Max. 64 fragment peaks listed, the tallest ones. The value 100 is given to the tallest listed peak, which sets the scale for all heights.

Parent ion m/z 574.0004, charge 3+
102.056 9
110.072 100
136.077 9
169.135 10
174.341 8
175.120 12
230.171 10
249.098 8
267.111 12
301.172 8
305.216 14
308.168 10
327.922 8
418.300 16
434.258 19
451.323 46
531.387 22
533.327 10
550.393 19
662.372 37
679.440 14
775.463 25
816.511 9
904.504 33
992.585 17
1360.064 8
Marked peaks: 451.323 y1 +K[TMTpro]; 550.393 y2 +V; 679.440 y3 +E; 816.511 y4 +H; 434.258 b1 +[TMTpro]-E; 533.327 b2 +V; 662.372 b3 +E; 775.463 b4 +L; 904.504 b5 +E; 249.098 int(EH-H2O); 267.111 int(EH); 102.056 Imm-E; 110.072 Imm-H; 305.216 tag ion
Match: [TMTpro]-EVELEHEVK[TMTpro] (prob. 99%)
Elemental formula: C64[13C]14H128N14[15N]4O24; Calculated mass: 1718.9700 Da; Bonds covered: 8 of 8; From protein: Rab11 family-interacting protein 4 (Rab11fip4, Q8BQP8); Position in protein: 537-545; Organism: Mus musculus; Residues whose order the peaks leave open: none

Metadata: Sample: Mus musculus. The peptides come from proteins digested with trypsin. What were the spectra measured on? Orbitrap Fusion Lumos.